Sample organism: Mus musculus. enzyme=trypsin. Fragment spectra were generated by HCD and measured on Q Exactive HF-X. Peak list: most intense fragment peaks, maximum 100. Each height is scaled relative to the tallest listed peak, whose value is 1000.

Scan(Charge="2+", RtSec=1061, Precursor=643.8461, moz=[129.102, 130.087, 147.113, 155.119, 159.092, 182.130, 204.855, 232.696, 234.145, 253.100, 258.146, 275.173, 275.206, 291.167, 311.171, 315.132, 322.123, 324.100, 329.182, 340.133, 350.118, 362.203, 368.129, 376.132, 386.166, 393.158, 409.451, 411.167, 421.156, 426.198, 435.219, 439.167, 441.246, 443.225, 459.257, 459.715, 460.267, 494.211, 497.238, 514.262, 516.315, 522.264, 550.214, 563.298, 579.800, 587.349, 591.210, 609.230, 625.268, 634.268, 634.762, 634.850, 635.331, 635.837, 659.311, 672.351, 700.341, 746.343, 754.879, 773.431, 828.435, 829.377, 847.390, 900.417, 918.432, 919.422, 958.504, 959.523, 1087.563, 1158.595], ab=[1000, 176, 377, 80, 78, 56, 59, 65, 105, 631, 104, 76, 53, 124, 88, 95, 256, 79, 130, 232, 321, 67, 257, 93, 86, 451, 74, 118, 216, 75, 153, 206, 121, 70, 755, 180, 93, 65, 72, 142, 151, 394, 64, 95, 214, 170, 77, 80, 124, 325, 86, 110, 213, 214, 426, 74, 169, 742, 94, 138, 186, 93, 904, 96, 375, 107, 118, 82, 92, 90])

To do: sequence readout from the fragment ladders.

Precursor m/z 643.8461 at 2+ works out to 1285.678 Da neutral mass.

y ions: C-terminus first, starting mass water plus a proton (19.018):
y1 147.113: +128.095 = K
y2 275.173: +128.060 = Q
y3 362.203: +87.030 = S
y4 459.257: +97.054 = P
y5 587.349: +128.092 = K
y6 773.431: +186.082 = W
y8 958.504: +185.073 = possibly A + N, or G + Q (order not shown)
y9 1087.563: +129.059 = E
y10 1158.595: +71.032 = A
Between the last y ion and the whole peptide (MH+): 128.09 = K

Reading the b ions from the N-terminus, with a proton (1.007) as the start:
b 329.182: +328.175 = a gap of unknown composition
b 443.225: +114.043 = N
b 514.262: +71.037 = A
b 700.341: +186.079 = W
b 828.435: +128.094 = K

KAENAWKPSQK is the matched peptide, and its calculated mass is 1285.678 Da.

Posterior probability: 0.99
Annotated peaks: 147.113 [y1 +K]; 275.173 [y2 +Q]; 362.203 [y3 +S]; 459.257 [y4 +P]; 587.349 [y5 +K]; 773.431 [y6 +W]; 958.504 [y8 +NA]; 1087.563 [y9 +E]; 1158.595 [y10 +A]; 579.800 [y10²⁺]; 329.182 [b3 +KAE]; 443.225 [b4 +N]; 514.262 [b5 +A]; 700.341 [b6 +W]; 828.435 [b7 +K]; 129.102 [y1-H2O]; 130.087 [y1-NH3]; 258.146 [y2-NH3]; 441.246 [y4-H2O]; 182.130 [b2-H2O]; 311.171 [b3-H2O]; 426.198 [b4-NH3]; 497.238 [b5-NH3]; 672.351 [a6]; 635.331 [p-NH3²⁺]; 315.132 [internal AEN]; 386.166 [internal AENA]; 159.092 [imm(W)]; 635.837 [p-NH3²⁺+i]